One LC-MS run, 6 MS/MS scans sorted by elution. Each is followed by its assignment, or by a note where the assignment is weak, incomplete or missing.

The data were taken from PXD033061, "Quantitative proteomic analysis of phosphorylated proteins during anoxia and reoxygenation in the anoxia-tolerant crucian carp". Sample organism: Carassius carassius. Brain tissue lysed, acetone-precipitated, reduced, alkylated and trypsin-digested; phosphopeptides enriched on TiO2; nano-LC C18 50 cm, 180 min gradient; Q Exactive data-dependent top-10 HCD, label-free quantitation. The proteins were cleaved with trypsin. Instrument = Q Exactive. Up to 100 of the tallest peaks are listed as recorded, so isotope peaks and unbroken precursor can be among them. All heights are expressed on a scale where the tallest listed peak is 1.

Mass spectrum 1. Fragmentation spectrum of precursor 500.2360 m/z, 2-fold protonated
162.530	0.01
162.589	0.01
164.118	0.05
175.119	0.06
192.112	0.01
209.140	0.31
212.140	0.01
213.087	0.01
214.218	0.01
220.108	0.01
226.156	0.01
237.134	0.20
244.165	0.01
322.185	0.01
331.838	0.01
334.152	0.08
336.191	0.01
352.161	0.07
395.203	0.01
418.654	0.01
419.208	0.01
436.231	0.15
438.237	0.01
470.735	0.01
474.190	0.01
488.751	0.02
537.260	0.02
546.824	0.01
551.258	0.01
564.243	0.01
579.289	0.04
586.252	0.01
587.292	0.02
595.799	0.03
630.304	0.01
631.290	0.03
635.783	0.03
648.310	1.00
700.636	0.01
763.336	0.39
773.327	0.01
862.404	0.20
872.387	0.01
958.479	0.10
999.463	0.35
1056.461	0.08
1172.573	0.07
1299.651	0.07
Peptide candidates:
1. HVDPDNFR [0.99]
Error: +0.5 ppm | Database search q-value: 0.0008 | Neutral mass: 998.457 Da
Marked peaks: 175.119 y1, 209.140 a2, 213.087 internal DP, 237.134 b2, 322.185 y2, 334.152 b3-18, 352.161 b3, 419.208 y3-17, 436.231 y3, 551.258 y4, 564.243 b5, 630.304 y5-18, 648.310 y5, 763.336 y6, 862.404 y7, 999.463 precursor

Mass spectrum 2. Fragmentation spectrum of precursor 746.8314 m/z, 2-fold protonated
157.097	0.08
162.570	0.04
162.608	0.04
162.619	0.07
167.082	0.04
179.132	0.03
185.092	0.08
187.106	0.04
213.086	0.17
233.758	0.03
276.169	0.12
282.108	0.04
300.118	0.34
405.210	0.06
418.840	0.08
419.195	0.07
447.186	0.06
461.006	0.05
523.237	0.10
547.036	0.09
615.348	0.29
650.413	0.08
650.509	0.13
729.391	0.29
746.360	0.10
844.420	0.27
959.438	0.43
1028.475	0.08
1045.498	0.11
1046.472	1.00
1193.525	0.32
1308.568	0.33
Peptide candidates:
1. SPDFSN[Deamidated]DNPLETR [0.99]
Error: +0.3 ppm | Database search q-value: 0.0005 | Neutral mass: 1491.648 Da
Marked peaks: 157.097 a2, 167.082 b2-18, 185.092 b2, 213.086 internal PD, 276.169 y2, 282.108 b3-18, 300.118 b3, 405.210 y3, 419.195 a4, 447.186 b4, 615.348 y5, 729.391 y6, 844.420 y7, 959.438 y8, 1028.475 y9-18, 1046.472 y9, 1193.525 y10, 1308.568 y11

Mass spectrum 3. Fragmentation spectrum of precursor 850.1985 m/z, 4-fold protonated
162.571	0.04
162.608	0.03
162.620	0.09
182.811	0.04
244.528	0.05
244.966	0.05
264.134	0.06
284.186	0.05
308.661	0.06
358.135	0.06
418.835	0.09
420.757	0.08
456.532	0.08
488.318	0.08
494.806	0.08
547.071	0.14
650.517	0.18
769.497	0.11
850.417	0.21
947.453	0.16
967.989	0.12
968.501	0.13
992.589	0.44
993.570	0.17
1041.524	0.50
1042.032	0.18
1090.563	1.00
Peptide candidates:
1. YGPGPGGPPHLKPGEVPPEAFIIPGS[Phospho]PAIISIR [0.60]
Neutral mass: 3396.765 Da
Marked peaks: 488.318 y4, 769.497 y7, 967.989 b20^2+, 992.589 y10-98, 1041.524 b21^2+, 1042.032 b21^2+ iso1, 1090.563 y10

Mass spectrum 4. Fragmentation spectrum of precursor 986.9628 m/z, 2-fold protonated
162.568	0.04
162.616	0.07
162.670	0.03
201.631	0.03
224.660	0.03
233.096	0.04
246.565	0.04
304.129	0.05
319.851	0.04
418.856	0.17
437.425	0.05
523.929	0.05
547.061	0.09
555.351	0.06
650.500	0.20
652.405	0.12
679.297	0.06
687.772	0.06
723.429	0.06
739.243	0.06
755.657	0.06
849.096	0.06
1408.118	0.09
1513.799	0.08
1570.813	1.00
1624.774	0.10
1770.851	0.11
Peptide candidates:
1. YS[Phospho]APPDFYLDAPPPLTK isolated at M+1 [0.60]
2. YSAPPDFY[Phospho]LDAPPPLTK isolated at M+1 [0.05]
Same sequence; the site is what is uncertain.
Neutral mass: 1971.911 Da (M+1 peak)
Marked peaks under the best match: 233.096 b2-98, 304.129 b3-98, 555.351 y5, 652.405 y6, 723.429 y7, 1570.813 y14

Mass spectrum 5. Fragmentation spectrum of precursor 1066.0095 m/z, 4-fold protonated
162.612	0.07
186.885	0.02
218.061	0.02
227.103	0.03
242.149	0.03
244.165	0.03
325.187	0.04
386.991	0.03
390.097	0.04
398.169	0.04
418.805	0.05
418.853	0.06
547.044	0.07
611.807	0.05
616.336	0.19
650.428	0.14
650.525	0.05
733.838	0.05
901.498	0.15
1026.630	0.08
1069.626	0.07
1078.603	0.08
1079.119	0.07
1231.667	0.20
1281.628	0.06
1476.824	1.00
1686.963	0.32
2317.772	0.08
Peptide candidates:
1. NGC[Carbamidomethyl]SFASDDSDHNTTPDGQVLQIN[Deamidated]PIPDTHPLLVFVNPK [0.50]
Neutral mass: 4260.009 Da
Marked peaks: 242.149 internal LQ, 244.165 y2, 398.169 internal PDGQ, 901.498 y16^2+, 1026.630 y9, 1078.603 y19^2+, 1079.119 b30^3+, 1281.628 y35^3+, 1476.824 y13, 1686.963 y15

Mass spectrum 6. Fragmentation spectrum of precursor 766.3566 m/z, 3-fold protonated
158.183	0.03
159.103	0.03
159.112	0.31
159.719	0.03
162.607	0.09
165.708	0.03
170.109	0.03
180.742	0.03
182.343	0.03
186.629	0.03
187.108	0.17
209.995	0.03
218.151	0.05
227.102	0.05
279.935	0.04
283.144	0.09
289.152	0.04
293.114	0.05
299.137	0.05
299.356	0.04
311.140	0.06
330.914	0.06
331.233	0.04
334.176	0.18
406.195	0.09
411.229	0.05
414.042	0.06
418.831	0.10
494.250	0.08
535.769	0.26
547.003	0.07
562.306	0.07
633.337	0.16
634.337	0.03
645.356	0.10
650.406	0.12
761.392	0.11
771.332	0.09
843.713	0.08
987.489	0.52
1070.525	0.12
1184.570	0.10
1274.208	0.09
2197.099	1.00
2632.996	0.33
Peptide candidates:
1. SVFYYEILNT[Phospho]PEQAC[Carbamidomethyl]ALAK [0.99]
Error: -0.3 ppm | Neutral mass: 2296.048 Da
Marked peaks: 159.112 a2, 187.108 b2, 218.151 y2, 227.102 internal PE, 283.144 internal FY-28, 293.114 internal YE, 311.140 internal FY, 331.233 y3, 334.176 b3, 406.195 internal YEI, 494.250 y9^2+, 535.769 y10-98^2+, 562.306 y5, 633.337 y6, 634.337 y6 iso1, 761.392 y7, 771.332 b6-18, 987.489 y9, 1070.525 y10-98, 1184.570 y11-98